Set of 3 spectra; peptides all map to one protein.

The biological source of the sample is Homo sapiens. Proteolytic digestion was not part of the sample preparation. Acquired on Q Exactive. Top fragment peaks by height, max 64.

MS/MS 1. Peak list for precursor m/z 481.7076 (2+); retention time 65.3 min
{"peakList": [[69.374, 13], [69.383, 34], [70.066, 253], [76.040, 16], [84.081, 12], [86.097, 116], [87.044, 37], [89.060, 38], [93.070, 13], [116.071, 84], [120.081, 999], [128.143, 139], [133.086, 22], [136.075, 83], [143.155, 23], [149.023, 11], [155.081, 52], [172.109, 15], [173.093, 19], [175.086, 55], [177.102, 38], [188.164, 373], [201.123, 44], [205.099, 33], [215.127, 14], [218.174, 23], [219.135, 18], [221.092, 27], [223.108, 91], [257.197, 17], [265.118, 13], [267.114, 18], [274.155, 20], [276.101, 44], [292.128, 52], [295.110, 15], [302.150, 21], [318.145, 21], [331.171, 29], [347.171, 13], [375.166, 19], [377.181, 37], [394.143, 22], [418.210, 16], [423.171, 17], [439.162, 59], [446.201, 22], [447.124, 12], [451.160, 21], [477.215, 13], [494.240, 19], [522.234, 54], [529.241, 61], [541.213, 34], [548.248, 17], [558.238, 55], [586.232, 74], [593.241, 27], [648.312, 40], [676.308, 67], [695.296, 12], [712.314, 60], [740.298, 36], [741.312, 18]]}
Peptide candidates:
- YGAM[Oxidation]FPGFG, high, 99%
Assignments:
y1 +G	76.040
y2 +F	223.108
y4 +PG	377.181
b2 +YG	221.092
b3 +A	292.128
b4 +M[Oxidation]	439.162
b5 +F	586.232
b7 +PG	740.298
b4-CH4SO	375.166
b5-CH4SO	522.234
b7-CH4SO	676.308
a5	558.238
a7	712.314
int. PG	155.081
int. M[Oxidation]F-CO	267.114
int. GAM[Oxidation]	276.101
int. M[Oxidation]F	295.110
int. FPG	302.150
int. GAM[Oxidation]F	423.171
imm(P)	70.066
imm(F)	120.081
imm(Y)	136.075

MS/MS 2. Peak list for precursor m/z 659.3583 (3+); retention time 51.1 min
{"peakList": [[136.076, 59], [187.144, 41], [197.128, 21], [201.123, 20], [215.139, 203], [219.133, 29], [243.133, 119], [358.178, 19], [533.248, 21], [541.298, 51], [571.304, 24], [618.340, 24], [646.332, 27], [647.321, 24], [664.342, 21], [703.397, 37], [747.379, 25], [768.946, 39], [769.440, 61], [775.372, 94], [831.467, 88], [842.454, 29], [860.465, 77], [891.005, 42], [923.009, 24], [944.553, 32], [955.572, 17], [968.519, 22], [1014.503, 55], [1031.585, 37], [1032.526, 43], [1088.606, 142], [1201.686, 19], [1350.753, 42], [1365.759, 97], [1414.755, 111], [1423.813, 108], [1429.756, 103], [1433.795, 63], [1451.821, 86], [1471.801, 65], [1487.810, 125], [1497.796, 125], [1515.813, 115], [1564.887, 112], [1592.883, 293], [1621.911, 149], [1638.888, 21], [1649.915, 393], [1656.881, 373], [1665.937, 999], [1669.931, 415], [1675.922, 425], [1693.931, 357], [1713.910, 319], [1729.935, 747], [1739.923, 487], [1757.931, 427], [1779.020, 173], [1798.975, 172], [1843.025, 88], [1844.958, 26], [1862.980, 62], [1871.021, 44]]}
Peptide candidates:
- LETM[Oxidation]RQLGSLQRLNTLS, high, 99%
Assignments:
y2 +LS	219.133
y7	831.467
y8 +L	944.553
y9 +S	1031.585
y10 +G	1088.606
y11 +L	1201.686
y16	1862.980
b2 +LE	243.133
b5 +TM[Oxidation]R	647.321
b6 +Q	775.372
b12	1429.756
b14 +LN	1656.881
b15 +T	1757.931
b16 +L	1871.021
y2-H2O	201.123
y15-CH4SO	1669.931
y16-CH4SO	1798.975
y16-H2O	1844.958
b9-CH4SO	968.519
b9-H2O	1014.503
b12-CH4SO	1365.759
b14-CH4SO	1592.883
b14-H2O	1638.888
b15-CH4SO	1693.931
b15-H2O	1739.923
a2	215.139
a6	747.379
a15	1729.935
a16	1843.025
int. TM[Oxidation]RQ	533.248

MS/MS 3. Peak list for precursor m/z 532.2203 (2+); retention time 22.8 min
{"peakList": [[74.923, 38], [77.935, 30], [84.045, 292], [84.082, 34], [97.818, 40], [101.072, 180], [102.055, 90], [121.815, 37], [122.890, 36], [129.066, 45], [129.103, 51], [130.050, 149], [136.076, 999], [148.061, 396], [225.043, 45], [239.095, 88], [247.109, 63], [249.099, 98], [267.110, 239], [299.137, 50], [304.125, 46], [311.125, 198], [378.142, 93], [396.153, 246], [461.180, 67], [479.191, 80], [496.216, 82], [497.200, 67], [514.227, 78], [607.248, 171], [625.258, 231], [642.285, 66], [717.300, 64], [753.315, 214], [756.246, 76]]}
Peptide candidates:
- EHETQQYE, high, 98%
Assignments:
y1 +E	148.061
y2 +Y	311.125
b2 +EH	267.110
b3 +E	396.153
b4 +T	497.200
b4++	249.099
b5 +Q	625.258
b6 +Q	753.315
y1-H2O	130.050
b3-H2O	378.142
b4-H2O	479.191
b5-H2O	607.248
b5-H2O++	304.125
a1	102.055
int. HETQ	496.216
imm(E-H2O)	84.045
imm(Q)	101.072
imm(Y)	136.076

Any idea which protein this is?
Ameloblastin (AMBN, Q9NP70).

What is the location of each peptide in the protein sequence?
LETMRQLGSLQRLNTLS (44-60), EHETQQYE (93-100), YGAMFPGFG (275-283).

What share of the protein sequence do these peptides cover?
34 of the 447 residues, or 8%.